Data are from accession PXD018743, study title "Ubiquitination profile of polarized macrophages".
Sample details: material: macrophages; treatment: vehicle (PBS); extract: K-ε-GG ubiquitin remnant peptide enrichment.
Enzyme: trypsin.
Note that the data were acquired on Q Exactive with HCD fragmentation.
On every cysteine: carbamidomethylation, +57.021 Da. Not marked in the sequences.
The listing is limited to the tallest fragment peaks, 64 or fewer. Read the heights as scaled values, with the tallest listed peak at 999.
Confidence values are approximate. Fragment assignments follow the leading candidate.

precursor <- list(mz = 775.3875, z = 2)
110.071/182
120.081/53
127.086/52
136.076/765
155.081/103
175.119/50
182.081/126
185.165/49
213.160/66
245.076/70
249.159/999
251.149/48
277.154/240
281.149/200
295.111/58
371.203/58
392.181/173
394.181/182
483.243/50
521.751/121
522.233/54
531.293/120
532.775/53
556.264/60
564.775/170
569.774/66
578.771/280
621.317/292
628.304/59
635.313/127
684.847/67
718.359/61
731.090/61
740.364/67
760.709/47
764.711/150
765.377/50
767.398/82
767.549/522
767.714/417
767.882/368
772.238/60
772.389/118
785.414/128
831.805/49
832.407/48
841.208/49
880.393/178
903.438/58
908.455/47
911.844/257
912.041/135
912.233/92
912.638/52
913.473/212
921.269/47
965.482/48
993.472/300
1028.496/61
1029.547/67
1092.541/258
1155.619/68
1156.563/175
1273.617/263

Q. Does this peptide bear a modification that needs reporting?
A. Yes, list a diglycine remnant of ubiquitin on K5.

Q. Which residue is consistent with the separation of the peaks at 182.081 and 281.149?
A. Subtraction gives 99.068, which matches the residue mass of valine (V) (99.068).

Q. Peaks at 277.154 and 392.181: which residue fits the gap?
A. For a gap of 115.027, the match is aspartate (D), with residue mass 115.027.

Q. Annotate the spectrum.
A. a_2 249.159, immonium Y 136.076, b_8++ 578.771, y_9 1273.617, b_2 277.154, y_2 281.149, internal QQH 394.181, immonium H 110.071, b_3 392.181, b_9++ 635.313, y_1 182.081, y_4 531.293, b_10++ 684.847, y_7 1029.547, y_9-H2O++ 628.304

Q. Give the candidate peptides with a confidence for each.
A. {"LYDEK(+114.04)QQHIVY": "confident"}